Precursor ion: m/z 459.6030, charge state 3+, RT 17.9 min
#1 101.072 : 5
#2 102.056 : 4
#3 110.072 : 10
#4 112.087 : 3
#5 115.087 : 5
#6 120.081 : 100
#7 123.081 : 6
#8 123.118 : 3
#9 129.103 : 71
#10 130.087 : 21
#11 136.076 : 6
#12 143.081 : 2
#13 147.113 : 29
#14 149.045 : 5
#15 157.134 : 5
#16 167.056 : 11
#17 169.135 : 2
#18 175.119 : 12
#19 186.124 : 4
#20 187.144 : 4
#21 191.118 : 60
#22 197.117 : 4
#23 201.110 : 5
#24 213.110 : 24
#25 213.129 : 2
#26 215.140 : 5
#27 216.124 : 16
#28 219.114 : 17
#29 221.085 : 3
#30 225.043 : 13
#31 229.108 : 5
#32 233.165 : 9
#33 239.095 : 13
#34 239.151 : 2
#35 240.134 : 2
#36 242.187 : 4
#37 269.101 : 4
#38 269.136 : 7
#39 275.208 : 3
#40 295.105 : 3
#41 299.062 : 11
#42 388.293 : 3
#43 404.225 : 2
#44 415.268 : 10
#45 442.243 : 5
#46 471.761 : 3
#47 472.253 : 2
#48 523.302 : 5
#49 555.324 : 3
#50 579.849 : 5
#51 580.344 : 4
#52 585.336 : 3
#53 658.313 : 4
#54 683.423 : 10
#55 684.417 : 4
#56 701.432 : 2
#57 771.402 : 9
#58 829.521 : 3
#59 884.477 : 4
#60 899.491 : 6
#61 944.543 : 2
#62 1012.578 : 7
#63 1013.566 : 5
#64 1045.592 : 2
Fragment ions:
147.113 → y1 +K
275.208 → y2 +K
388.293 → y3 +L
829.521 → y7
415.268 → y7(2+)
944.543 → y8 +D
1045.592 → y9 +T
523.302 → y9(2+)
579.849 → y10(2+) +I
219.114 → b2 +AF
129.103 → y1-H2O
130.087 → y1-NH3
191.118 → a2
187.144 → internal IT-CO
215.140 → internal IT
242.187 → internal LK
442.243 → internal VRGE
472.253 → internal TDVR
102.056 → imm E
112.087 → imm R-NH3
120.081 → imm F
Rank 1: AFITDVRGELKK
Estimated probability: 0.99
Chemical formula: C62H105N17O18; Error: +3.5 ppm; Matched intensity: 58%; Cleavages seen: 7 of 11; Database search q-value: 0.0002; Protein: Protein translocase subunit SecE (secE, A0A0K2GAJ1); Position in protein: 11-22; Organism: Nitrospira moscoviensis; Precursor neutral mass: 1375.787 Da; Order not shown by the fragments: A1-F2, V6-E9

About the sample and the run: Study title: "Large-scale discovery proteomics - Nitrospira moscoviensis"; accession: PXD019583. The sample is from Nitrospira moscoviensis. The sample: strain: M-1; genome: NZ_CP011801.1; material: cells; medium: NOB mineral salts medium with nitrite; setting: membrane bioreactor, steady state; extract: membrane protein fraction (DDM solubilised). Digestion of the proteins employed trypsin. Instrument for these spectra: Q Exactive.